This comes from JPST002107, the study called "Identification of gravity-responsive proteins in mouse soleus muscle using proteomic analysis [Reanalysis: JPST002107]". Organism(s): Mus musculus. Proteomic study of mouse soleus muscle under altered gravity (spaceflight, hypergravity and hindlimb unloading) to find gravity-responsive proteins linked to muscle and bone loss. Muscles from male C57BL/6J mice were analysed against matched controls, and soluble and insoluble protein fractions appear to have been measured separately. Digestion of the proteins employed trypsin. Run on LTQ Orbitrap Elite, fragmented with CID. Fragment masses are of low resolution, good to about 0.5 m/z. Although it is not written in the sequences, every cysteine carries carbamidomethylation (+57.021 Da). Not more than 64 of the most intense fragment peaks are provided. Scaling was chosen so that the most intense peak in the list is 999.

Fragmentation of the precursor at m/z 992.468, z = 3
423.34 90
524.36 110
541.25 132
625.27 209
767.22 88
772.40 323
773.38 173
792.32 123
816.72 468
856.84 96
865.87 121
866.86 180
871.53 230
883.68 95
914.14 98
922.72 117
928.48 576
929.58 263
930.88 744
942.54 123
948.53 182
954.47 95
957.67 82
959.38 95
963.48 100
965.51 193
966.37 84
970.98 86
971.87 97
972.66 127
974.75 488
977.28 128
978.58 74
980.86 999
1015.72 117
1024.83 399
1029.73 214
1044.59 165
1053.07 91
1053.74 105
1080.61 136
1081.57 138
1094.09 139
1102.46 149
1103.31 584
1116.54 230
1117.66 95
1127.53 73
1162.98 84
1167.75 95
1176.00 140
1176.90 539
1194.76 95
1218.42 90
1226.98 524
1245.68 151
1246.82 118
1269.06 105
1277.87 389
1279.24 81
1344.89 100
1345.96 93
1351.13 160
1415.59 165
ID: DPTNIKWGEAGAEYVVESTGVFTTM(ox)EK, probability 0.99
Elemental formula: C131H199N31O46S
Calculated mass: 2974.3906 Da
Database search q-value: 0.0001
Neutral mass: 2974.382 Da
Labelled peaks:
| m/z | ion |
|---|---|
| 423.34 | y_3 |
| 524.36 | y_4 |
| 625.27 | y_5 |
| 772.40 | y_6 |
| 871.53 | y_7 |
| 928.48 | y_8 |
| 1029.73 | y_9 |
| 1116.54 | y_10 |
| 1245.68 | y_11 |
| 954.47 | y_26^3+ |
| 541.25 | b_5 |
| 767.22 | b_14^2+ |
| 816.72 | b_15^2+ |
| 865.87 | b_16^2+ |
| 930.88 | b_17^2+ |
| 1024.83 | b_19^2+ |
| 1053.07 | b_20^2+ |
| 1102.46 | b_21^2+ |
| 1176.00 | b_22^2+ |
| 1226.98 | b_23^2+ |
| 1351.13 | b_25^2+ |
| 1415.59 | b_26^2+ |
| 1015.72 | b_19-18^2+ |
| 773.38 | y_6 13C |
| 929.58 | y_8 13C |
| 1117.66 | y_10 13C |
| 1246.82 | y_11 13C |